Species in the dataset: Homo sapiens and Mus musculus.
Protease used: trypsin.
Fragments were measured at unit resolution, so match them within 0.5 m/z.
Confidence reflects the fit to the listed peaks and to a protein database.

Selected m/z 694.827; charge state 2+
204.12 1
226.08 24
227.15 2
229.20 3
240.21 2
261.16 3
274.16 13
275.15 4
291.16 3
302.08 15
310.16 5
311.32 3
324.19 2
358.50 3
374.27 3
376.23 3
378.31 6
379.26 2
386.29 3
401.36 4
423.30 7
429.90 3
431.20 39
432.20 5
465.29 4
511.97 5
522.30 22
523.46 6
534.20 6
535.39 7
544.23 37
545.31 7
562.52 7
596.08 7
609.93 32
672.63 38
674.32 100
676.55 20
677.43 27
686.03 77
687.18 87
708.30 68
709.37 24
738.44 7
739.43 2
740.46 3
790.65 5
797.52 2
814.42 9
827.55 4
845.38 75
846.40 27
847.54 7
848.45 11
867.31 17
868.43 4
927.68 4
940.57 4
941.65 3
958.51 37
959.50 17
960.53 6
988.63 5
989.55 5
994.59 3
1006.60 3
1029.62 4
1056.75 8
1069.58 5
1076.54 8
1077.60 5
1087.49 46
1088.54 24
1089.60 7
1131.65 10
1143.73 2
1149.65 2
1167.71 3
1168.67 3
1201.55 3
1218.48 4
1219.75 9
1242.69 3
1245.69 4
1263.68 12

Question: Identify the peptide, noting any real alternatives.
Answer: [Carbamidomethyl]-LMELHGEGSSSGK - fairly high

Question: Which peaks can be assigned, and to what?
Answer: precursor-H2O++ = 686.03; y_9+ = 845.38; y_8+ = 708.30; y_11+ = 1087.49; b_3+ = 431.20; y_10+ = 958.51; b_4+ = 544.23; y_12++ = 609.93; y_9+ iso1 = 846.40; y_11+ iso1 = 1088.54; y_8+ iso1 = 709.37; y_6+ = 522.30; y_10+ iso1 = 959.50; b_7+ = 867.31; b_2+ = 302.08; a_2+ or y_3-NH3+ = 274.16; y_9++ = 423.30; b_4+ iso1 = 545.31; b_6+ = 738.44; y_4+ = 378.31; y_6+ iso1 = 523.46; b_3+ iso1 = 432.20; b_7+ iso1 = 868.43; y_12+ = 1218.48; y_5+ = 465.29; y_12-NH3+ = 1201.55; y_3+ = 291.16; b_6+ iso1 = 739.43; y_2+ = 204.12

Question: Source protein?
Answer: Small ribosomal subunit protein eS1 (RPS3A, P61247, Homo sapiens), residues 228 to 240.

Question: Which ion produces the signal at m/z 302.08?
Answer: You are looking at b_2+ at m/z 302.08, which corresponds to the first 2 residues (LM), charge 1+.

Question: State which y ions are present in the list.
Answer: y2, y3, y4, y5, y6, y8, y9, y10, y11 and y12.

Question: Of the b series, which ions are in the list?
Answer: b2, b3, b4, b6 and b7.